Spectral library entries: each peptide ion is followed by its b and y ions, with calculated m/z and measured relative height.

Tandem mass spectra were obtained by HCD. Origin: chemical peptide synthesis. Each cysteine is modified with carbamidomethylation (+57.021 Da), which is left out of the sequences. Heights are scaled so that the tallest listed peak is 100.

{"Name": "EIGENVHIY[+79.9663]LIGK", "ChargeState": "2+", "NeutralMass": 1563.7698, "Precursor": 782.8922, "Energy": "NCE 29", "productMz": [147.113, 204.134, 243.134, 317.218, 430.302, 462.241, 568.797, 661.829, 673.332, 779.368, 786.416, 923.475, 1022.543, 1135.482, 1136.586, 1248.566, 1322.650, 1361.650, 1418.672], "h": [28, 100, 7, 36, 5, 8, 10, 84, 39, 9, 30, 81, 11, 9, 10, 10, 26, 19, 19], "assignment": ["y1", "y2", "b2", "y3", "y4", "y7²⁺", "y9²⁺", "y11²⁺", "y5", "b7", "y6", "y7", "y8", "b9", "y9", "b10", "y11", "b11", "b12"]}

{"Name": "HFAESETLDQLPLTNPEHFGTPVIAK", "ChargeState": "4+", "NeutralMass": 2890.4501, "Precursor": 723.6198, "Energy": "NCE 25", "productMz": [218.150, 401.672, 458.214, 485.214, 515.727, 540.963, 578.658, 579.757, 598.327, 636.299, 655.349, 701.289, 705.872, 762.414, 802.337, 810.941, 867.483, 915.421, 931.512, 989.026, 1030.448, 1158.506, 1195.647, 1271.590], "h": [1, 2, 4, 2, 7, 17, 3, 4, 2, 8, 1, 6, 5, 2, 9, 100, 6, 7, 2, 4, 3, 13, 2, 5], "assignment": ["y2", "b7²⁺", "b8²⁺", "b4", "b9²⁺", "y15³⁺", "y16³⁺", "b10²⁺", "y11²⁺", "b11²⁺", "y12²⁺", "b6", "y13²⁺", "y14²⁺", "b7", "y15²⁺", "y16²⁺", "b8", "y17²⁺", "y18²⁺", "b9", "b10", "y11", "b11"]}

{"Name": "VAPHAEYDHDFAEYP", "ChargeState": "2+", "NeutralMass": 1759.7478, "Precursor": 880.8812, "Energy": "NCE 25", "productMz": [116.071, 171.113, 279.134, 405.224, 408.177, 476.262, 568.244, 605.304, 641.778, 677.297, 741.818, 795.828, 823.350, 1020.453, 1135.480, 1282.549, 1353.586, 1356.538, 1482.628, 1645.692], "h": [7, 2, 19, 3, 1, 3, 4, 1, 10, 16, 100, 12, 61, 2, 3, 2, 2, 2, 10, 3], "assignment": ["y1", "b2", "y2", "b4", "y3", "b5", "b10²⁺", "b6", "b11²⁺", "b12²⁺", "b13²⁺", "y13²⁺", "b14²⁺", "b9", "b10", "b11", "b12", "y11", "b13", "b14"]}

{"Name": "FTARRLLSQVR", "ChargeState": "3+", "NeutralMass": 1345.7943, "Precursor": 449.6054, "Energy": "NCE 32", "productMz": [175.119, 249.123, 274.187, 316.685, 402.246, 429.769, 436.277, 473.285, 489.278, 537.314, 549.846, 586.849, 600.370, 602.362, 715.446], "h": [100, 12, 9, 30, 12, 3, 15, 18, 73, 70, 12, 24, 12, 36, 30], "assignment": ["y1", "b2", "y2", "b5²⁺", "y3", "b7²⁺", "y7²⁺", "b8²⁺", "y4", "b9²⁺", "y9²⁺", "b10²⁺", "y10²⁺", "y5", "y6"]}

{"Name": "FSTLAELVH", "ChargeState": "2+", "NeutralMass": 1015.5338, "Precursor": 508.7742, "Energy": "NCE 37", "productMz": [156.077, 235.108, 255.145, 368.229, 497.272, 568.309, 681.393, 782.441, 869.473], "h": [100, 10, 24, 10, 8, 24, 8, 4, 3], "assignment": ["y1", "b2", "y2", "y3", "y4", "y5", "y6", "y7", "y8"]}